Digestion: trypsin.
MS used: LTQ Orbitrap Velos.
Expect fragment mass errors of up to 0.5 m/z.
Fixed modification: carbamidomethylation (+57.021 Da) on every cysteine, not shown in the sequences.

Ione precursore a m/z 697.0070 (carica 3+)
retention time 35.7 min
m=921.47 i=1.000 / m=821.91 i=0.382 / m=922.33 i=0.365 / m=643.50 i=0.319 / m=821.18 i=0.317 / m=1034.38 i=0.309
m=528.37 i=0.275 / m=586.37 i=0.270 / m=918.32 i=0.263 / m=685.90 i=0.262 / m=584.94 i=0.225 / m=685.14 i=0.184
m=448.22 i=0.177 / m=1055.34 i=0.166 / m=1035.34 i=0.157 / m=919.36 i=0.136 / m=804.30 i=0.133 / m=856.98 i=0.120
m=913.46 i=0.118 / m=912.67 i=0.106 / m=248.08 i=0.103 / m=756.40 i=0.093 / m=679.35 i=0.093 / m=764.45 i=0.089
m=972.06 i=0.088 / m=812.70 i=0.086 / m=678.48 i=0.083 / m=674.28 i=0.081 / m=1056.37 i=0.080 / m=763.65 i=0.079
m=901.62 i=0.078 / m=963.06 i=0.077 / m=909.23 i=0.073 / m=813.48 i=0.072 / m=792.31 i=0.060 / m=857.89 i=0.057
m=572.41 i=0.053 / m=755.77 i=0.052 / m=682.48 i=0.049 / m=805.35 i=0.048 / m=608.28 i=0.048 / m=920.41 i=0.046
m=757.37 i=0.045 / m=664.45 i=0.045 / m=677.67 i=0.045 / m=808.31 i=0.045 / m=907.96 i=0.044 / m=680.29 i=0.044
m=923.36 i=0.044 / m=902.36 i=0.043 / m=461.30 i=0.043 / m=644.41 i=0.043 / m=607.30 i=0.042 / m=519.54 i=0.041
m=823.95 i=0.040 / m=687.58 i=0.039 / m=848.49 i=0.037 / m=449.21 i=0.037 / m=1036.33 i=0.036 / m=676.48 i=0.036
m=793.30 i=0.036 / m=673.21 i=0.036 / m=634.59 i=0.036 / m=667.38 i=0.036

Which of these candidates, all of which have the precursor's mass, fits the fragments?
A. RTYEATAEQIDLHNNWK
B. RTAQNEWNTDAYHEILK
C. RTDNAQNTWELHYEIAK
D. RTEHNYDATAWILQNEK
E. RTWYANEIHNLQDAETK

RTWYANEIHNLQDAETK, option E.

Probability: 99%
Identified fragments:
b15 2+ 921.47
b10 2+ 643.50
b13 2+ 821.18
b8 1034.38
y9 2+ 528.37
b9 2+ 586.37
y8 918.32
y10 2+ 584.94
y4 448.22
y9 1055.34
b8 M+1 1035.34
y8 M+1 919.36
y7 804.30
b14 2+ 856.98
y2 248.08
b16 2+ 972.06
y6-NH3 674.28
y9 M+1 1056.37
b6 792.31
y7 M+1 805.35
b4 607.30
y4 M+1 449.21
b6 M+1 793.30
y6-H2O 673.21